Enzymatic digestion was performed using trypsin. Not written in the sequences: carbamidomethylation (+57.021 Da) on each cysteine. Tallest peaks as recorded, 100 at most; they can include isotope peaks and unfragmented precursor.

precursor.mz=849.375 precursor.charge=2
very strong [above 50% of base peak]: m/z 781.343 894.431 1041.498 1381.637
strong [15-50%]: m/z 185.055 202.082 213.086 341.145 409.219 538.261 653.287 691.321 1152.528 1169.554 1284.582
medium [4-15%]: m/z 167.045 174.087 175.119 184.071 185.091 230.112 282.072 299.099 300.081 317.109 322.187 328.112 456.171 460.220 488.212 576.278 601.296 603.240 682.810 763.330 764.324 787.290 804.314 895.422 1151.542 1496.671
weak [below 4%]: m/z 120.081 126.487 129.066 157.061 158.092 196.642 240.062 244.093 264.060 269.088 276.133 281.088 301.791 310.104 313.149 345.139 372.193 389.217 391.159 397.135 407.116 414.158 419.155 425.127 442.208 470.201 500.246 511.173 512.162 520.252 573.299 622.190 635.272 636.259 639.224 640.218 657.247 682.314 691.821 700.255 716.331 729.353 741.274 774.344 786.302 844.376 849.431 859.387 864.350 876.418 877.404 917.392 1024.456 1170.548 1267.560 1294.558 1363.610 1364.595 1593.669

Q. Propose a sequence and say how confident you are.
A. NSDPDQFLQDESFR (confidence 99%)

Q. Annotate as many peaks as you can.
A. 1381.637 is y11, 1041.498 is y8, 894.431 is y7, 781.343 is y6, 202.082 is b2, 653.287 is y5, 1169.554 is y9, 691.321 is y11^2+, 341.145 is PDQ internal, 538.261 is y4, 1284.582 is y10, 213.086 is DP internal, 1152.528 is y9-NH3, 409.219 is y3, 185.055 is b2-NH3, 317.109 is b3, 184.071 is b2-H2O, 299.099 is b3-H2O, 175.119 is y1, 1496.671 is y12, 488.212 is PDQF internal, 174.087 is a2, 682.810 is y11-NH3^2+, 763.330 is y6-H2O, 764.324 is y6-NH3, 804.314 is b7, 300.081 is b3-NH3, 322.187 is y2, 328.112 is DPD internal, 576.278 is y9-H2O^2+, 185.091 is DP-CO internal, 1151.542 is y9-H2O, 601.296 is PDQFL internal, 456.171 is DPDQ internal, 787.290 is b7-NH3, 1267.560 is y10-NH3, 657.247 is b6, 691.821 is y11^2+ isotope, 244.093 is DQ internal, 640.218 is b6-NH3, 520.252 is y4-H2O, 1170.548 is y9 isotope, 917.392 is b8, 877.404 is y7-NH3, 276.133 is QF internal, 786.302 is b7-H2O, 682.314 is y11-H2O^2+, 511.173 is b5-H2O, 636.259 is y5-NH3, 397.135 is b4-NH3, 876.418 is y7-H2O, 512.162 is b5-NH3, 414.158 is b4, 391.159 is DQF internal, 389.217 is QFL internal, 158.092 is y1-NH3, 729.353 is PDQFLQ internal, 120.081 is imm F, 635.272 is y5-H2O

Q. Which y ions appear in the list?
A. y1, y2, y3, y4, y5, y6, y7, y8, y9, y10, y11 and y12.

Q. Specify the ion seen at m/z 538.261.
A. The peak at m/z 538.261 is assigned to y4, which represents the last 4 residues (ESFR), charge 1+.

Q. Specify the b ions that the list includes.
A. b2, b3, b4, b6, b7 and b8.